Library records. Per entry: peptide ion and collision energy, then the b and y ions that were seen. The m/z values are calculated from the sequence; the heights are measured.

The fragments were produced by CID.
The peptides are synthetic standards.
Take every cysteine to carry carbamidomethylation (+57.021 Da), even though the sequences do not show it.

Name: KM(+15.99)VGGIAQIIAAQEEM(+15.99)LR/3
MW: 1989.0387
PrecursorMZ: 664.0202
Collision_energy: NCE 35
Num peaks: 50
188.107 1 b3++
218.123 1 y3++
245.128 1 b5++
276.138 1 b2
288.203 19 y2
337.189 4 b7++
347.165 1 y5++
375.206 3 b3
401.218 10 b8++
411.195 9 y6++
432.228 2 b4
435.238 38 y3
446.713 17 y7++
457.760 52 b9++
482.232 14 y8++
489.249 4 b5
514.302 63 b10++
538.774 20 y9++
549.821 53 b11++
564.281 68 y4
585.339 48 b12++
595.316 8 y10++
602.333 12 b6
649.368 29 b13++
673.370 10 b7
693.324 71 y5
713.890 54 b14++
751.406 3 y13++
778.411 28 b15++
801.429 27 b8
808.427 4 y15++
821.382 76 y6
851.929 70 b16++
892.419 80 y7
908.471 100 b17++
914.513 39 b9
931.479 9 y17++
963.456 72 y8
1027.597 19 b10
1076.541 18 y9
1098.634 11 b11
1169.671 9 b12
1189.625 2 y10
1297.730 1 b13
1317.683 1 y11
1388.720 1 y12
1426.772 1 b14
1501.804 1 y13
1555.815 1 b15
1702.850 1 b16

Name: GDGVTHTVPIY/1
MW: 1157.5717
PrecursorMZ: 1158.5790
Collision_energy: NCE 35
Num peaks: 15
329.146 1 b4
392.218 1 y3
430.193 1 b5
491.286 1 y4
567.252 5 b6
592.334 1 y5
668.300 11 b7
729.393 3 y6
767.368 100 b8
830.441 2 y7
864.421 2 b9
929.509 1 y8
977.505 23 b10
986.531 10 y9
1101.557 1 y10